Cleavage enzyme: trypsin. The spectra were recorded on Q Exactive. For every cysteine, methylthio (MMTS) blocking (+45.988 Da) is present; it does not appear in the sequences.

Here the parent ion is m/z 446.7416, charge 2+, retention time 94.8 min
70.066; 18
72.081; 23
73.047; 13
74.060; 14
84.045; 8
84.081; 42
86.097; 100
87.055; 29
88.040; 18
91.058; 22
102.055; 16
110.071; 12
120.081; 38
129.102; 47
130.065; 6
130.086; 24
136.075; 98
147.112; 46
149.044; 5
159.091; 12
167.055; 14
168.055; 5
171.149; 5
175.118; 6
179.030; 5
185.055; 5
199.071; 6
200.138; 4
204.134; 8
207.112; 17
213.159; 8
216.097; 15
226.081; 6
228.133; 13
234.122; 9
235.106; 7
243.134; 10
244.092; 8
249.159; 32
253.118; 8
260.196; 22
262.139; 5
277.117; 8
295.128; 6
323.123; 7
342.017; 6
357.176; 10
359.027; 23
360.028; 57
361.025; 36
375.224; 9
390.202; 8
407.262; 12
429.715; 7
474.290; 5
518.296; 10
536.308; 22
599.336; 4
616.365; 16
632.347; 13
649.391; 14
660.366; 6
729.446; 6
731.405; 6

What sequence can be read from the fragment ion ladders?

Given a precursor m/z of 446.7416 and a charge of 2+, the neutral mass equals 891.469 Da.

y fragments, read from the C-terminus, starting with one water and one proton (19.018):
y1 147.112: +128.094 = K
y2 260.196: +113.084 = L/I
y3 407.262: +147.066 = F
y4 536.308: +129.046 = E
y5 649.391: +113.083 = L/I
Subtract the last y ion from the whole peptide (MH+): 243.08 = maybe D + Q, or E + N, or G + W; order not shown

The b ions, taken from the N-terminus, build up from a proton (1.007):
b2 244.092: +243.085 = maybe D + Q, or E + N, or G + W; order not shown
b3 357.176: +113.084 = L/I

Sequence with mass gaps: <gap 243.085>LEFLK. L is written for L/I.

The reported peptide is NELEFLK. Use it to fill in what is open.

Gap 243.085 -> NE (243.086)
Calculated mass 891.470 Da; observed 891.469 Da.

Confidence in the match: 99%
Labelled peaks: 147.112: y(1); 260.196: y(2); 407.262: y(3); 536.308: y(4); 649.391: y(5); 244.092: b(2); 357.176: b(3); 129.102: y(1)-H2O; 130.086: y(1)-NH3; 518.296: y(4)-H2O; 226.081: b(2)-H2O; 87.055: a(1); 216.097: a(2); 390.202: internal-LEF; 84.045: Imm-E-H2O; 84.081: Imm-K-NH3; 86.097: Imm-L/I; 102.055: Imm-E; 120.081: Imm-F